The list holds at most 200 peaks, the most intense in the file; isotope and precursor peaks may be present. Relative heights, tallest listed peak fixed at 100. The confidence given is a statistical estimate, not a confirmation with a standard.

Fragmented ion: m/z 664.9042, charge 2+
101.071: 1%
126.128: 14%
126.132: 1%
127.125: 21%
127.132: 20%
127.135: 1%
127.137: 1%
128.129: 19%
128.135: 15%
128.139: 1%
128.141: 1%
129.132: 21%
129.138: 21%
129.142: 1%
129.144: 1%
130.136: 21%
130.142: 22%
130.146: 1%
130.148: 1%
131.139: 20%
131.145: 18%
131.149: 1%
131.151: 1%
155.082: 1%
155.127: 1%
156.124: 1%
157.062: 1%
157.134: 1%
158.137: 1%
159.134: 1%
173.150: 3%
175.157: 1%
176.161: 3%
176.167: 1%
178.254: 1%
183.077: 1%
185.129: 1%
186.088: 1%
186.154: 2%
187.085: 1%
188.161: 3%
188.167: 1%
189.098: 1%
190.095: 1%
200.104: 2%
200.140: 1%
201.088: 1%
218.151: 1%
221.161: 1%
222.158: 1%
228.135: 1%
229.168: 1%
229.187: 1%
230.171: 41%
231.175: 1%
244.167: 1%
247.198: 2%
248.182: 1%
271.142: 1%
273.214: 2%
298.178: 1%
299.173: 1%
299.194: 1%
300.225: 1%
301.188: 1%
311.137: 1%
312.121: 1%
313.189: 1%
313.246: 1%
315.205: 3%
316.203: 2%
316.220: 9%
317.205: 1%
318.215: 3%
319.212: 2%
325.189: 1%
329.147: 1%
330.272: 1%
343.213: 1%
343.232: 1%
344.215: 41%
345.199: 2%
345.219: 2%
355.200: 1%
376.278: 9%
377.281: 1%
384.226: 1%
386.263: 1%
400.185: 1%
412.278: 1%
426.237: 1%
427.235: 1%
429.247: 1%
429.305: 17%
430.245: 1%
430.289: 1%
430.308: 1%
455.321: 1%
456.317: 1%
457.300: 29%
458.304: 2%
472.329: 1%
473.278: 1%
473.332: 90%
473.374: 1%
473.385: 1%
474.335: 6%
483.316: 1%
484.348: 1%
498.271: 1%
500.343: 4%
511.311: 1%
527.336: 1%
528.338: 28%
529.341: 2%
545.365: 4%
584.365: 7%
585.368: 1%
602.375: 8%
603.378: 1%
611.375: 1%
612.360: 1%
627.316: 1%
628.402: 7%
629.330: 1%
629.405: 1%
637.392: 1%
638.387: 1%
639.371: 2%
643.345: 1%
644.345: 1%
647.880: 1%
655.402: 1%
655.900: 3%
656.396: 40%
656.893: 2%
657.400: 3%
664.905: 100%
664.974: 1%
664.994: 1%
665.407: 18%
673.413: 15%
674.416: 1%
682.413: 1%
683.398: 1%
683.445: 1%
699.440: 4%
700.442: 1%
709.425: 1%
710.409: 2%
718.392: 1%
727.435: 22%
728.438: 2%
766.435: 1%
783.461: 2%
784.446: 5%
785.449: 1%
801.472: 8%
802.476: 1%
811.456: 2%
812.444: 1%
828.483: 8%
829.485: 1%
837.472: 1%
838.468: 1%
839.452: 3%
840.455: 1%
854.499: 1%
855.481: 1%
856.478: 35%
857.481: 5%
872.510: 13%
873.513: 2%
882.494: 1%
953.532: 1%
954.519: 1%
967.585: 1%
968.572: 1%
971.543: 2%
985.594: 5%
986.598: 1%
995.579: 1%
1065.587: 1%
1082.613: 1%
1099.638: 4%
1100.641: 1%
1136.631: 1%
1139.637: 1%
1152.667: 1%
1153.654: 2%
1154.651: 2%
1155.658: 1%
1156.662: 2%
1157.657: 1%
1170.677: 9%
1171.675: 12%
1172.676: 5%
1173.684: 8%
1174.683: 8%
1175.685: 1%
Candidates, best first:
1) [+229.1629]-NLAQAEPK[+229.1629]	99%
Elemental formula: C53[13C]8H103N13[15N]2O17
Theoretical neutral mass: 1327.7865 Da
Matched intensity: 86%
Backbone bonds with an ion: 7 of 7
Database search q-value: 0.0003
Organism: Desulfitobacterium hafniense
Peak labels:
m/z 664.91: p++
m/z 473.33: y2
m/z 344.22: b1
m/z 230.17: intact tag
m/z 656.40: b4
m/z 856.48: b6
m/z 457.30: b2
m/z 528.34: b3
m/z 727.44: b5
m/z 130.14: reporter
m/z 130.14: reporter
m/z 129.14: reporter
m/z 129.13: reporter
m/z 127.13: reporter
m/z 131.14: reporter
m/z 127.13: reporter
m/z 128.13: reporter
m/z 665.41: p++ M+1
m/z 131.15: reporter
m/z 429.31: a2
m/z 128.14: reporter
m/z 673.41: y4
m/z 126.13: reporter
m/z 872.51: y6
m/z 376.28: y1
m/z 316.22: a1
m/z 602.38: y3
m/z 801.47: y5
m/z 828.48: a6
m/z 584.37: y3-H2O
m/z 628.40: a4
m/z 474.34: y2 M+1
m/z 985.59: y7
m/z 857.48: b6 M+1
m/z 784.45: y5-NH3
m/z 500.34: a3
m/z 699.44: a5
m/z 839.45: b6-NH3
m/z 657.40: b4 M+1
m/z 655.90: p-H2O++
m/z 728.44: b5 M+1
m/z 200.10: AQ internal
m/z 783.46: y5-H2O
m/z 529.34: b3 M+1
m/z 458.30: b2 M+1
m/z 345.22: b1 M+1
m/z 710.41: b5-NH3
m/z 873.51: y6 M+1
m/z 639.37: b4-NH3
m/z 674.42: y4 M+1
m/z 829.49: a6 M+1
m/z 511.31: b3-NH3
m/z 271.14: AQA internal
m/z 802.48: y5 M+1
m/z 313.19: LAQ internal
m/z 655.40: y4-H2O
m/z 231.18: intact tag M+1
m/z 430.31: a2 M+1
m/z 953.53: b7
m/z 986.60: y7 M+1
m/z 603.38: y3 M+1
m/z 329.15: QAE internal
m/z 854.50: y6-H2O
m/z 455.32: y2-H2O
m/z 585.37: y3-H2O M+1
m/z 183.08: AE-H2O internal
m/z 384.23: LAQA internal
m/z 785.45: y5-NH3 M+1
m/z 377.28: y1 M+1
m/z 400.19: AQAE internal
m/z 130.15: reporter
m/z 127.14: reporter
m/z 129.14: reporter
m/z 700.44: a5 M+1
m/z 840.46: b6-NH3 M+1
m/z 185.13: LA internal
m/z 129.14: reporter
m/z 157.13: LA-CO internal
m/z 855.48: y6-NH3
m/z 131.15: reporter
m/z 629.41: a4 M+1
m/z 311.14: QAE-H2O internal
m/z 201.09: AE internal
m/z 101.07: Q immonium
m/z 967.59: y7-H2O
m/z 127.14: reporter
m/z 131.15: reporter
m/z 128.14: reporter
m/z 130.15: reporter
m/z 128.14: reporter
m/z 709.43: b5-H2O
m/z 638.39: b4-H2O
m/z 968.57: y7-NH3
m/z 126.13: reporter

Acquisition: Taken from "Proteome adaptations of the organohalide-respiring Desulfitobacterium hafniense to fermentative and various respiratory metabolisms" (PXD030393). The sample originates from Desulfitobacterium hafniense DCB-2. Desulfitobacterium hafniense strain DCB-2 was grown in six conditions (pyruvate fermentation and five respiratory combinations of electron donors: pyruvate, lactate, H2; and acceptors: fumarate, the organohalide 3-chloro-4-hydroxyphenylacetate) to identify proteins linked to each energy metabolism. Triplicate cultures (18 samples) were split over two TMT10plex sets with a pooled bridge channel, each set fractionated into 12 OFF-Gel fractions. Sample conditions: strain: DCB-2; material: cells; extract: OFF-Gel peptide fraction; fraction: 05. Protein digestion was performed with trypsin. Instrument: Orbitrap Fusion Lumos, HCD.